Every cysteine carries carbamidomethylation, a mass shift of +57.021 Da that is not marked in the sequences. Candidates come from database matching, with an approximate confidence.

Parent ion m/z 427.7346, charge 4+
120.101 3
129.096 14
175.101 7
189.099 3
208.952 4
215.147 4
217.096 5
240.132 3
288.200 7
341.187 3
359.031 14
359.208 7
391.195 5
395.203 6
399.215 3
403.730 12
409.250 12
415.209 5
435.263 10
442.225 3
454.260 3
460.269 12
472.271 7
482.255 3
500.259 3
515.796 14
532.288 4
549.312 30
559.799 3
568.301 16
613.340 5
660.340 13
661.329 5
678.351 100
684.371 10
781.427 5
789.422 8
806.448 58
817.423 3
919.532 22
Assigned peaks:
y2+	288.200
b3-H2O+	341.187
b7++	395.203
y6++	403.730
y3+	435.263
b4-H2O+	454.260
y7++	460.269
b4+	472.271
b9++	515.796
y4-NH3+	532.288
y4+	549.312
y9-NH3++	559.799
y9++	568.301
y5-H2O+	660.340
y5-NH3+	661.329
y5+	678.351
y6-NH3+	789.422
y6+	806.448
y7+	919.532
Match: TKELTSELKENFIR (prob. 99%)
PTMs: none
Theoretical neutral mass: 1706.9203 Da
Precursor error: -6.4 ppm
Explained intensity: 73%
Backbone bonds with an ion: 8 of 13
Observed mass: 1706.909 Da
Order not fixed by the main ion series: T1-L4, S6-E7, I13-R14

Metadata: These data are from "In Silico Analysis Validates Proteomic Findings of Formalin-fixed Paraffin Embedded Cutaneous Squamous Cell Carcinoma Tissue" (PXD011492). Species sampled: Homo sapiens. The enzyme used for digestion was trypsin. Data acquired on LTQ Orbitrap.